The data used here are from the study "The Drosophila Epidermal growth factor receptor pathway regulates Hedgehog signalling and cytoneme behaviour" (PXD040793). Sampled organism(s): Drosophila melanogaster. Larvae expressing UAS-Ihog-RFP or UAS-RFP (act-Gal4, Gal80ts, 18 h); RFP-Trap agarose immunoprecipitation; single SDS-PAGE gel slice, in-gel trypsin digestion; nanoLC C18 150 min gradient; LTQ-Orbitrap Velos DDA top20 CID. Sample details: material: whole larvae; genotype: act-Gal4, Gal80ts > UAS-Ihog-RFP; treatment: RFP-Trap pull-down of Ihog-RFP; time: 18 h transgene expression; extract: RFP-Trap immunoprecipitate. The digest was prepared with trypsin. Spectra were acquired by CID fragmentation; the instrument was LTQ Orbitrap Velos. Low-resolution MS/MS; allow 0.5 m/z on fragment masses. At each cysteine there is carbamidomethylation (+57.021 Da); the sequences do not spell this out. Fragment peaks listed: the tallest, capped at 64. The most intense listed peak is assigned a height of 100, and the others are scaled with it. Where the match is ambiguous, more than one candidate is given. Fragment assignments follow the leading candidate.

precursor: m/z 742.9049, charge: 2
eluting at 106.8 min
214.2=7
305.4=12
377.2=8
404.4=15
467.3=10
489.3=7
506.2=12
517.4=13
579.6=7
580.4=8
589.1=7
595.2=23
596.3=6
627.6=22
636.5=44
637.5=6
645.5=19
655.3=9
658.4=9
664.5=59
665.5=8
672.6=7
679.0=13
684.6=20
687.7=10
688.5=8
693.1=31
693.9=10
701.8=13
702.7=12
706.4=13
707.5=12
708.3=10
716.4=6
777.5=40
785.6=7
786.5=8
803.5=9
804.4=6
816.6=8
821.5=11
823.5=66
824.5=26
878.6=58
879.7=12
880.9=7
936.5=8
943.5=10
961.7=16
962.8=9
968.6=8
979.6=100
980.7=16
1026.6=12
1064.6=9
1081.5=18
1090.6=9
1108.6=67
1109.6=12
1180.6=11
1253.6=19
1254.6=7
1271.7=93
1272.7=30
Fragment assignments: y4 at 404.4 | y5 at 517.4 | y6 at 664.5 | y7 at 777.5 | y8 at 878.6 | y9 at 979.6 | y10 at 1108.6 | y11 at 1271.7 | y11^2 at 636.5 | b2 at 214.2 | b3 at 377.2 | b4 at 506.2 | b7 at 821.5 | b8 at 968.6 | b9 at 1081.5 | b10 at 1180.6 | y11-H2O^2 at 627.6 | y12-H2O^2 at 684.6 | b4-NH3 at 489.3 | b5-H2O at 589.1 | b7-H2O at 803.5 | b9-NH3 at 1064.6 | y6 iso1 at 665.5 | y8 iso1 at 879.7 | y9 iso1 at 980.7 | y10 iso1 at 1109.6 | y11 iso1 at 1272.7
Potential peptides:
* VNYETTLFIVASK, high, 99%
PTMs: none
Molecular formula: C69H109N15O21
Precursor mass error: +2.0 ppm
Source protein: Glucose-6-phosphate isomerase (Pgi, P52029)
Neutral mass: 1483.795 Da